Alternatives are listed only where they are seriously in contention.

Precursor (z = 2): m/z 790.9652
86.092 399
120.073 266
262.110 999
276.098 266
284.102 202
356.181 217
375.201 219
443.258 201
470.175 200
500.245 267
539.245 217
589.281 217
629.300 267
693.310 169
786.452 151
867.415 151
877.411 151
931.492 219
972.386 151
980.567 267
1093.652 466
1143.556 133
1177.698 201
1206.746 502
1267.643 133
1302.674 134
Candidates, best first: {"FNILLTTYEILLK": "90%"}
PTMs: none
Theoretical neutral mass: 1579.9225 Da
Error: -4.2 ppm
Explained intensity: 24%
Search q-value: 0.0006
From protein: Chromodomain-helicase-DNA-binding protein 1 (CHD1, O14646)
Location: 586-598
Protein's organism: Homo sapiens
Precursor neutral mass: 1579.916 Da
Stretches of unproven order: F1-I3, T6-K13
What each peak is: y10 1206.746; y9 1093.652; y8 980.567; b3 375.201; b7-NH3 786.452

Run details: organism=Homo sapiens. Experimental condition: strain: induced pluripotent stem cell line 606A1, passage 46; material: cell lysate. Proteins were subjected to digestion with trypsin. The instrument in this experiment was TripleTOF 5600.